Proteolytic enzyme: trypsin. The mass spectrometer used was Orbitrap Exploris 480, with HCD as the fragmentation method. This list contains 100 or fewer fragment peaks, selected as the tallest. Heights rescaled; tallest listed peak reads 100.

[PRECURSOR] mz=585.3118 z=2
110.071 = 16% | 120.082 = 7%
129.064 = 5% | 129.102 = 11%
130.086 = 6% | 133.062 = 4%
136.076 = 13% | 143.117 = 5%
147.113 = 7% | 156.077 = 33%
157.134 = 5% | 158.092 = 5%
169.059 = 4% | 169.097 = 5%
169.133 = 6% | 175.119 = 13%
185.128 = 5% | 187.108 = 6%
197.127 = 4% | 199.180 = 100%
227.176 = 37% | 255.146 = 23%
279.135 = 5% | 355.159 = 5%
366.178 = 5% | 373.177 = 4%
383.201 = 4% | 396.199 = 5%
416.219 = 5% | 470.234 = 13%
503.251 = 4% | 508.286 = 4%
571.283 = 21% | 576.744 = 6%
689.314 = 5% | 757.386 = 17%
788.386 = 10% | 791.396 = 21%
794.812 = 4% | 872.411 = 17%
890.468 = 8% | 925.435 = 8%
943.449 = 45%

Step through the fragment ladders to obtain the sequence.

The neutral mass is 1168.609 Da for the 2+ precursor at m/z 585.3118.

Beginning at water plus a proton (19.018), read the y ions from the C-terminus:
y1 156.077: +137.059 = H
y2 255.146: +99.069 = V
y3 383.201: +128.055 = Q
y4 470.234: +87.033 = S
y5 571.283: +101.049 = T
y7 757.386: +186.103 = maybe S + V; order not shown
y8 872.411: +115.025 = D
y9 943.449: +71.038 = A
Between the last y ion and the whole peptide (MH+): 226.17 = maybe L/I + L/I

These singly charged ions give only part of the sequence: <gap 226.17>AD<gap 186.103>TSQVH.

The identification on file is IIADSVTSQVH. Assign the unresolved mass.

226.17 Da is II, whose residues add up to 226.168.
186.103 Da is SV, whose residues add up to 186.100.
Calculated mass 1168.609 Da; observed 1168.609 Da.

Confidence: secure, 99%
Annotated peaks: 110.071 = immonium H | 156.077 = y1 | 157.134 = internal-IA-CO | 169.097 = internal-SV-H2O | 185.128 = internal-IA | 187.108 = internal-SV | 199.180 = a2 | 227.176 = b2 | 255.146 = y2 | 366.178 = y3-NH3 | 383.201 = y3 | 470.234 = y4 | 571.283 = y5 | 757.386 = y7 | 872.411 = y8 | 925.435 = y9-H2O | 943.449 = y9